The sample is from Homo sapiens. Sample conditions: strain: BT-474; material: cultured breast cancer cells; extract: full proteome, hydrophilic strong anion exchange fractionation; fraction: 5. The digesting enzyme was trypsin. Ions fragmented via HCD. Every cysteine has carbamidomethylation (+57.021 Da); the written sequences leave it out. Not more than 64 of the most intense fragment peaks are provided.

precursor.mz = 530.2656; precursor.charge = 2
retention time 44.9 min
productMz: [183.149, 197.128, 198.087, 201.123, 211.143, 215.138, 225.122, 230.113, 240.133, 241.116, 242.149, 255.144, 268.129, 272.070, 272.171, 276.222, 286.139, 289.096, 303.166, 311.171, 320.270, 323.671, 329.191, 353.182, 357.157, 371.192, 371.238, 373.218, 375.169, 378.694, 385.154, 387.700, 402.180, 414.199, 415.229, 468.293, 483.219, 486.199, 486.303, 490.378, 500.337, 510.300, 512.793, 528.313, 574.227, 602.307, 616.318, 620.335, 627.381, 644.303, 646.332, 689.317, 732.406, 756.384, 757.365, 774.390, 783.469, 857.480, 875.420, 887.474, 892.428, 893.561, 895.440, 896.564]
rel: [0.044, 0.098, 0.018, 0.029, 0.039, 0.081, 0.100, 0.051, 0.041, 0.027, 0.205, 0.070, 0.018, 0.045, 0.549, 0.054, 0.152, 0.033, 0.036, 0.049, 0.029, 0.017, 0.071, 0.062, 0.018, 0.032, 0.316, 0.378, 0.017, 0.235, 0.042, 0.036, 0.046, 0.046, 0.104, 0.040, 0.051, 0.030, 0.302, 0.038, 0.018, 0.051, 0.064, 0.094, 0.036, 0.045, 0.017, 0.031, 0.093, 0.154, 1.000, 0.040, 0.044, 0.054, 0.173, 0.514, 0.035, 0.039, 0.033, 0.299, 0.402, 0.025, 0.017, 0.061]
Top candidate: (carb)-ELQCLTPR
Match confidence: 99%
Chemical formula: C43H74N14O15S
Calculated monoisotopic mass: 1058.5179 Da
Mass error: -1.2 ppm
Protein: FACT complex subunit SSRP1 (SSRP1, Q08945)
Precursor neutral mass: 1058.517 Da
Residues whose order the peaks leave open: P7-R8
Fragment matches: 646.332 -> y5; 272.171 -> y2; 774.390 -> y6; 373.218 -> y3; 486.303 -> y4; 887.474 -> y7; 378.694 -> y6-H2O^2; 242.149 -> int LQ; 757.365 -> y6-NH3; 286.139 -> b2; 197.128 -> int LT-H2O; 215.138 -> int LT; 255.144 -> y2-NH3; 756.384 -> y6-H2O; 402.180 -> int LQC; 414.199 -> b3; 468.293 -> y4-H2O; 574.227 -> b4; 387.700 -> y6^2; 289.096 -> int QC; 268.129 -> b2-H2O; 357.157 -> int CLT-H2O; 323.671 -> y5^2; 375.169 -> int CLT